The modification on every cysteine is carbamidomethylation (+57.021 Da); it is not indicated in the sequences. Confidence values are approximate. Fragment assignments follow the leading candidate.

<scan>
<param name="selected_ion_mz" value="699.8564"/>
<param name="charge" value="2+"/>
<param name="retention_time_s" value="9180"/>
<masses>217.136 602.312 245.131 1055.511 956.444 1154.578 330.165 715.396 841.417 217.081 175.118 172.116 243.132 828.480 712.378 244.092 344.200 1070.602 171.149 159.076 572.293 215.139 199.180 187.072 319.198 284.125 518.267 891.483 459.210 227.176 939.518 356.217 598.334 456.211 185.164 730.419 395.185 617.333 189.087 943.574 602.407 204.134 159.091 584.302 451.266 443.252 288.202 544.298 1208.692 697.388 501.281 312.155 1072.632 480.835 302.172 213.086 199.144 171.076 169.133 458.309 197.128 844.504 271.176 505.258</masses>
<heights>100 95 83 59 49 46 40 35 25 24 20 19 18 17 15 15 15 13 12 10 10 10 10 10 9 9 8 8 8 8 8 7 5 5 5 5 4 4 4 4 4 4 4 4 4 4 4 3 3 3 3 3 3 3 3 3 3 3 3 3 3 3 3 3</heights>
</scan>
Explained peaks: {"y(1) +R": 175.118, "y(2) +L": 288.202, "y(3) +Y": 451.266, "y(4) +F": 598.334, "y(5) +N": 712.378, "y(6) +E": 841.417, "y(7) +D": 956.444, "y(8) +V": 1055.511, "y(9) +V": 1154.578, "b(2) +ML": 245.131, "b(3) +V": 344.200, "y(2)-NH3": 271.176, "a(2)": 217.136, "int VV-CO": 171.149, "int VV": 199.144, "int EN": 244.092}
Interpretation: MLVVDENFYLR
Reliability: near certain, 99%
Runners-up: none
Elemental formula: C64H99N15O18S | Theoretical neutral mass: 1397.7013 Da | Intensity explained: 49% | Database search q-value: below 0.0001 | Protein's organism: Pseudomonas aeruginosa | Residues the ladder does not order: M1-L2
Likely co-fragmented peptide: TDLLEILPGETAK, charge 2, m/z 700.39; its peaks: b(2) 217.081, y(3) 319.198, b(3) 330.165, b(4) 443.252, y(5) 505.258, b(5) 572.293, y(6) 602.312, y(7) 715.396, y(8) 828.480, y(10) 1070.602

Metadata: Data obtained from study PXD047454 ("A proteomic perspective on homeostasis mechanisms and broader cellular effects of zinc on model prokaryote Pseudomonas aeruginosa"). Sample from Pseudomonas aeruginosa PAO1. Sample details: material: cells; medium: M9 minimal medium; time: 16 h (mid-log phase). Peptides were generated by digestion with trypsin. Mass spectrometer: Q Exactive.